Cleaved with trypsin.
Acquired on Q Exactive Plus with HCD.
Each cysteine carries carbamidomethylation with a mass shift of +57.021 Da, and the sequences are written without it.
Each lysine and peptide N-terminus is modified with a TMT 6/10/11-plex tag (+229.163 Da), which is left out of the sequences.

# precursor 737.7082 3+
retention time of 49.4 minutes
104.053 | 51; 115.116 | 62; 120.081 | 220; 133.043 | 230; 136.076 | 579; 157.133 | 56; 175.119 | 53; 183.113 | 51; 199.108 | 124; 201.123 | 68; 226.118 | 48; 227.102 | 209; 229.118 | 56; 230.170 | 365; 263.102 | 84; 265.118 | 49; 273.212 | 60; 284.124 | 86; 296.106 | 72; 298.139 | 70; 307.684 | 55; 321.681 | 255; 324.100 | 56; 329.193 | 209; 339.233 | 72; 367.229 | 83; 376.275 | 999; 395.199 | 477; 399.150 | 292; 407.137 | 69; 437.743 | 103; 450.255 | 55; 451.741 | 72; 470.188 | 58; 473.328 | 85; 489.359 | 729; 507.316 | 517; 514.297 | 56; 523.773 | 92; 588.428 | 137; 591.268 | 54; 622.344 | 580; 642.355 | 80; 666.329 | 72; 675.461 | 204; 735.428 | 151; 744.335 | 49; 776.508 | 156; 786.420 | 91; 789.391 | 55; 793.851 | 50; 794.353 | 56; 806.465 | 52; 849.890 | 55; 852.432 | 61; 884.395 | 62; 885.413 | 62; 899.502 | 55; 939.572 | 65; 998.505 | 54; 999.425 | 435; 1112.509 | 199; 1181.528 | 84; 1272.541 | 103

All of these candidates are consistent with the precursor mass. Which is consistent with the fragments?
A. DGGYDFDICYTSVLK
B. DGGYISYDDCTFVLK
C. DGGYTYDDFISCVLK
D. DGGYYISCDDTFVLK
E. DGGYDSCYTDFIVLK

A, that is, DGGYDFDICYTSVLK. Totals of matched b and y ions: 10 for A, 3 for B, 3 for C, 3 for D and 3 for E.

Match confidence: 99%
Assigned peaks: 376.275 -> y1, 489.359 -> y2, 136.076 -> imm. Y, 999.425 -> b7, 230.170 -> intact tag, 133.043 -> imm. C(cam), 120.081 -> imm. F, 675.461 -> y4, 1112.509 -> b8, 776.508 -> y5, 588.428 -> y3, 1272.541 -> b9, 939.572 -> y6, 884.395 -> b6